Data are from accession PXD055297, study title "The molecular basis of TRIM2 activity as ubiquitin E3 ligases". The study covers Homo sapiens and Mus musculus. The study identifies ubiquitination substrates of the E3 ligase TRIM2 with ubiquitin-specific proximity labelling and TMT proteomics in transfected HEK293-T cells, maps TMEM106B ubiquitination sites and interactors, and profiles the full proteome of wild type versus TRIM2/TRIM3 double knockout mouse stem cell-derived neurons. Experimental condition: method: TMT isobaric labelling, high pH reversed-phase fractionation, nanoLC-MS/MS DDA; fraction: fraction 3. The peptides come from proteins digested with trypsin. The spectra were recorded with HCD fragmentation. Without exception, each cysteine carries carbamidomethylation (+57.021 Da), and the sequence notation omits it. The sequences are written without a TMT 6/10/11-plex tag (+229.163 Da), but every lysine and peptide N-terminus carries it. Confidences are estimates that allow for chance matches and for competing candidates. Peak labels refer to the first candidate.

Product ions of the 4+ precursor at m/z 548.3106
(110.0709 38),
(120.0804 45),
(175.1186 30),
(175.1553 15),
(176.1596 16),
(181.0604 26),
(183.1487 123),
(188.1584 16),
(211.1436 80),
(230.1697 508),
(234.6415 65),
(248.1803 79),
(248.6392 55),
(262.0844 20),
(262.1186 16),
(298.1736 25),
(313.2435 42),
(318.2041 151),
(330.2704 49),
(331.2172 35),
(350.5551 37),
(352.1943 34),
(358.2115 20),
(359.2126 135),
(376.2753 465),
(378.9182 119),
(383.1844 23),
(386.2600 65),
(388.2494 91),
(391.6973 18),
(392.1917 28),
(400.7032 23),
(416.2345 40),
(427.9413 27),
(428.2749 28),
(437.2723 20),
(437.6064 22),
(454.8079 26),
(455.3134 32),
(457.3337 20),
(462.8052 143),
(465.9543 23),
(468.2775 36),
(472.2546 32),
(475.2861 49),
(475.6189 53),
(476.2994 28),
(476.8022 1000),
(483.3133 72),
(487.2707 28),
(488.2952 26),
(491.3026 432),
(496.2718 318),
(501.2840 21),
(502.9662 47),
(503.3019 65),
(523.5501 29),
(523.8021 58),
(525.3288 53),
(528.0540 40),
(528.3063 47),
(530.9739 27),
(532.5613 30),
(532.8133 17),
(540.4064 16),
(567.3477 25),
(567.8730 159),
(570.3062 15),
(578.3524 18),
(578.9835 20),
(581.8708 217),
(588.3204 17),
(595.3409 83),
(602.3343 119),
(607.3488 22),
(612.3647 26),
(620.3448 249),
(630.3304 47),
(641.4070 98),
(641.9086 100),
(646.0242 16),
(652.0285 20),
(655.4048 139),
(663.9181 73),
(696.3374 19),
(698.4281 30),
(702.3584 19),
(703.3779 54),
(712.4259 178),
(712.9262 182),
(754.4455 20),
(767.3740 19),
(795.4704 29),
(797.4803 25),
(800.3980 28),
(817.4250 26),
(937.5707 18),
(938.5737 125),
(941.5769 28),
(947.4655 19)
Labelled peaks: {"y(1)": 376.2753, "y(2)": 491.3026, "y(3)": 620.3448, "y(4)": 767.3740, "b(1)": 359.2126, "b(2)": 496.2718, "b(2)^2": 248.6392, "b(3)": 595.3409, "b(3)^2": 298.1736, "b(4)^2": 476.8022, "b(4)^3": 318.2041, "b(5)^2": 525.3288, "b(5)^3": 350.5551, "b(6)^2": 581.8708, "b(6)^3": 388.2494, "b(7)^2": 655.4048, "b(7)^3": 437.2723, "b(8)^2": 712.4259, "b(8)^3": 475.2861, "y(3)-H2O": 602.3343, "y(4)-CH4SO": 703.3779, "y(5)-CH4SO": 817.4250, "a(1)": 331.2172, "a(2)": 468.2775, "a(3)": 567.3477, "internal PL-CO": 183.1487, "internal PL": 211.1436, "internal NM[Oxidation]": 262.0844, "internal FN": 262.1186, "internal PLF": 358.2115, "internal VK": 457.3337, "internal PLFN": 472.2546, "H immonium": 110.0709, "F immonium": 120.0804, "cleaved tag": 230.1697, "b(7)^3 isotope": 437.6064, "b(8)^3 isotope": 475.6189, "b(8)^2 isotope": 712.9262}
Peptide matches:
1) EHVKPLFNM[Oxidation]EDK (confident)
Theoretical neutral mass: 2189.2123 Da
Bond coverage: 11 of 11
Measured neutral mass: 2189.213 Da
Residues whose order the peaks leave open: none